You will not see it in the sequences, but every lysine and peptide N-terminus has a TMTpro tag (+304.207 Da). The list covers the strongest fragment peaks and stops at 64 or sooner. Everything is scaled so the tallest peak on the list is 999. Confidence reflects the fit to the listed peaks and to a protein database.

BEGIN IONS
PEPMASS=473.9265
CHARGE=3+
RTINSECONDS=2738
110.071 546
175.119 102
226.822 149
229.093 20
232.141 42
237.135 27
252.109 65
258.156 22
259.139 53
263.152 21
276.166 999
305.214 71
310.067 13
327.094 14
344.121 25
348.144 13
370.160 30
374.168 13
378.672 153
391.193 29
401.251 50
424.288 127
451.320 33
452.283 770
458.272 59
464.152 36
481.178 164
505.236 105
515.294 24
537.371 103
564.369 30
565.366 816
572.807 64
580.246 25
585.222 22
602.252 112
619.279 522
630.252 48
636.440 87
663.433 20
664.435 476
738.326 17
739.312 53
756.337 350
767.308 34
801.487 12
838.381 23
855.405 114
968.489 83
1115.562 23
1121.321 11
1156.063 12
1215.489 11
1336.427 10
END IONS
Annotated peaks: 276.166 = y2, 565.366 = b2, 452.283 = b1, 110.071 = immonium H, 619.279 = y5, 664.435 = b3, 756.337 = y6, 481.178 = internal-HNND, 378.672 = y6(2+), 424.288 = a1, 855.405 = y7, 602.252 = y5-NH3, 505.236 = y4, 537.371 = a2, 175.119 = y1, 636.440 = a3, 968.489 = y8, 305.214 = cleaved tag, 252.109 = internal-HN, 572.807 = b7(2+), 458.272 = b5(2+), 259.139 = y2-NH3, 739.312 = y6-NH3, 401.251 = b4(2+), 370.160 = y6-NH3(2+), 391.193 = y3, 237.135 = internal-VH, 344.121 = internal-NND, 515.294 = b6(2+), 838.381 = y7-NH3, 258.156 = y2-H2O, 229.093 = internal-NN, 738.326 = y6-H2O, 374.168 = y3-NH3, 801.487 = b4
Assignment: FLVHNNDTR (confident, 99%)
Molecular formula: C56[13C]7H99N17[15N]2O18 | Theoretical neutral mass: 1418.7591 Da | Error: -1.0 ppm | Intensity explained: 92% | Bond coverage: 8 of 8 | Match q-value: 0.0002 | Source protein: Predicted exonuclease of the beta-lactamase family (Bd2036, Q6MLH4) | Measured neutral mass: 1418.758 Da | Order taken from the database: none

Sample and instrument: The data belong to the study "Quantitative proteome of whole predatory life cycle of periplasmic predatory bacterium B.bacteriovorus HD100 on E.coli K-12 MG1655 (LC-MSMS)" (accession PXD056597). Species: Bdellovibrio bacteriovorus HD100. Conditions of this sample: strain: HD100 and K-12 MG1655; material: cell pellet; genotype: wild type; medium: Ca/HEPES buffer. The digesting enzyme was trypsin. Spectra from Orbitrap Fusion Lumos.